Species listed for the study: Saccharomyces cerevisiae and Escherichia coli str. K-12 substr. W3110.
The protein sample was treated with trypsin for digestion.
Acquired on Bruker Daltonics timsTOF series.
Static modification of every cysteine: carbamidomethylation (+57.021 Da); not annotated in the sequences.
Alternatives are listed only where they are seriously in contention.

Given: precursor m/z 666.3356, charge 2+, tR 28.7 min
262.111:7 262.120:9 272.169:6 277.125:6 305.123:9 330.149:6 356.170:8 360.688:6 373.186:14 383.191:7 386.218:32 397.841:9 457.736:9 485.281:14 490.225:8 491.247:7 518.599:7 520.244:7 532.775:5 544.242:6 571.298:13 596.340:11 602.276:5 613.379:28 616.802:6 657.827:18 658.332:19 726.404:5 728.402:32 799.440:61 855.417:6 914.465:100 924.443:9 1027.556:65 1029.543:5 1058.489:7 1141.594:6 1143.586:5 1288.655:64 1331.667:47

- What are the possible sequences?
  [Carbamyl]-FNIDADKVNPR
Estimated probability: 90%

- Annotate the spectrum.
  272.17 y2, 386.22 y3, 485.28 y4, 613.38 y5, 728.40 y6, 799.44 y7, 914.47 y8, 457.74 y8²⁺, 1027.56 y9, 1141.59 y10, 571.30 y10²⁺, 305.12 b2, 596.34 y5-NH3, 277.13 a2, 657.83 prec-NH3²⁺, 1331.67 prec, 658.33 prec-NH3²⁺ M+1

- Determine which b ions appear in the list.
  b2.

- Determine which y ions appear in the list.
  y2, y3, y4, y5, y6, y7, y8, y9 and y10.